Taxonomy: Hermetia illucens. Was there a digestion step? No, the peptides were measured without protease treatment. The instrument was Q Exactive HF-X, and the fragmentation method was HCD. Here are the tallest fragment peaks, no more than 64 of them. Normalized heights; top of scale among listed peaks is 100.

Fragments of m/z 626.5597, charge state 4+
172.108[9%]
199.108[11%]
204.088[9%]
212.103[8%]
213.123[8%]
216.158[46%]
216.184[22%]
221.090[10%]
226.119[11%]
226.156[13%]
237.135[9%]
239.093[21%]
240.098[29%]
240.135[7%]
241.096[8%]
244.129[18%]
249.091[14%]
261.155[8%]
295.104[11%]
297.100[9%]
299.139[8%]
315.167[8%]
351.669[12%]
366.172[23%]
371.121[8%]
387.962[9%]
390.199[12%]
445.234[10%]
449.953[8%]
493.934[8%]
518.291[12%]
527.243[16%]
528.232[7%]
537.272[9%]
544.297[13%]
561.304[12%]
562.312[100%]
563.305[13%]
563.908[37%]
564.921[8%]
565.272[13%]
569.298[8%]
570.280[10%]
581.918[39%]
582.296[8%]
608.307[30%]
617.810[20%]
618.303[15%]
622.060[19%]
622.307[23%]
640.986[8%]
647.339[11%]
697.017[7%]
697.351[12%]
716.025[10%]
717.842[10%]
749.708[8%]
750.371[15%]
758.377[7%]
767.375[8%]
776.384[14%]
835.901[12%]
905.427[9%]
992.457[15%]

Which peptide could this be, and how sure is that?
{"QQTGPAHLHVKENASEEEKNEK": "secure, 99%"}

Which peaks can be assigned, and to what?
390.199 y_3; 518.291 y_4; 647.339 y_5; 776.384 y_6; 905.427 y_7; 992.457 y_8; 717.842 y_12(2+); 767.375 y_13(2+); 835.901 y_14(2+); 640.986 y_16(3+); 697.017 y_18(3+); 716.025 y_19(3+); 537.272 y_19(4+); 749.708 y_20(3+); 315.167 y_5-H2O(2+); 758.377 y_6-H2O; 240.098 b_2-NH3; 565.272 b_6-H2O; 351.669 b_7-H2O(2+); 622.060 prec-H2O(4+); 622.307 prec-NH3(4+); 226.119 internal-GPA; 697.351 y_18(3+) M+1